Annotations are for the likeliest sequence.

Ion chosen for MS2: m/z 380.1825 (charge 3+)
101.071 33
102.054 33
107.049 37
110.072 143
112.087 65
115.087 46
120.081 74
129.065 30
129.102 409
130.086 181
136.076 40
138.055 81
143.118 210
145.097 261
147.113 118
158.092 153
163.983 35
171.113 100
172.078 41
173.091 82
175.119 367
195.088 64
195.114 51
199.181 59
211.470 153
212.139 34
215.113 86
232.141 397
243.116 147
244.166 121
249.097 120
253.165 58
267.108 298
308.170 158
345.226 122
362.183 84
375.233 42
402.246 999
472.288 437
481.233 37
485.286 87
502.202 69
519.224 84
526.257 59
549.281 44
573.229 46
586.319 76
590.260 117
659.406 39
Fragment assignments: 175.119 y1 +R; 232.141 y2 +G; 345.226 y3 +L; 402.246 y4 +G; 549.281 y5 +M(+15.99); 519.224 b4; 590.260 b5 +A; 158.092 y1-NH3; 215.113 y2-NH3; 485.286 y5-CH4SO; 212.139 b2-CH4SO; 502.202 b4-NH3; 573.229 b5-NH3; 102.054 imm E; 112.087 imm R-NH3
Top candidate: KM(+15.99)ENAM(+15.99)GLGR
Reliability: 99%
Modified residues: oxidation on M2 and oxidation on M6
Elemental formula: C44H79N15O16S2
Calculated monoisotopic mass: 1137.5271 Da
Precursor error: -1.2 ppm
Explained intensity: 41%
Bonds covered: 6 of 9
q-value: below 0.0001
Observed mass: 1137.526 Da
Stretches of unproven order: K1-N4

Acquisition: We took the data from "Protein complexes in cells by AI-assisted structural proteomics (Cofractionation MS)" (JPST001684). Biological source: Bacillus subtilis subsp. subtilis str. 168. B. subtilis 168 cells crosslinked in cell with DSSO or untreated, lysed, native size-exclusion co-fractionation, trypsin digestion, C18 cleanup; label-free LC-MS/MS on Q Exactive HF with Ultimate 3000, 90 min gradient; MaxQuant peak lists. The sample: strain: 168. Proteolytic enzyme: trypsin.